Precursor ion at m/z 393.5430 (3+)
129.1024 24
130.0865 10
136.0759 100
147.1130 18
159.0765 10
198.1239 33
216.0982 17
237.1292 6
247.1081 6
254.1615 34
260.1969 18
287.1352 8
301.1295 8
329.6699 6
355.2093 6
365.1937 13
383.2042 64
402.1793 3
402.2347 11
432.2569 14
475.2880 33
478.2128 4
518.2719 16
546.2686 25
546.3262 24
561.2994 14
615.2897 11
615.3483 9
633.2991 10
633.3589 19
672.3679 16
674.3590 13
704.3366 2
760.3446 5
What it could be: {"RPEYSASQLK": "secure, 99%"}
Chemical formula: C51H83N15O17
Precursor mass error: -1.7 ppm
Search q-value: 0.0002
From protein: Poly [ADP-ribose] polymerase 1 (PARP1, P09874)
Residues: 173-182
Protein's organism: Homo sapiens
Order not fixed by the main ion series: R1-P2, S7-Q8
Labelled peaks:
129.1024 24 y1-H2O
130.0865 10 y1-NH3
136.0759 100 immonium Y
147.1130 18 y1
159.0765 10 SA internal
198.1239 33 ?
216.0982 17 SQ internal
237.1292 6 ?
247.1081 6 ?
254.1615 34 b2
260.1969 18 y2
287.1352 8 ASQ internal
301.1295 8 ?
329.6699 6 ?
355.2093 6 a3
365.1937 13 b3-H2O
383.2042 64 b3
402.1793 3 ?
402.2347 11 ?
432.2569 14 ?
475.2880 33 y4
478.2128 4 ?
518.2719 16 a4
546.2686 25 b4
546.3262 24 y5
561.2994 14 ?
615.2897 11 b5-H2O
615.3483 9 y6-H2O
633.2991 10 b5
633.3589 19 y6
672.3679 16 ?
674.3590 13 ?
704.3366 2 b6
760.3446 5 ?

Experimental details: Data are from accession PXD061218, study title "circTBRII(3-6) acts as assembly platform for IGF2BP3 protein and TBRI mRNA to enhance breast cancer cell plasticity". The sample under study is from Homo sapiens. Recorded for this sample: strain: MDA-MB-231; material: cell lysate; extract: RNA pull-down with biotinylated antisense probe, on-bead tryptic digest. The digesting enzyme was trypsin. Mass spectrometer Orbitrap Exploris 480, fragmentation HCD.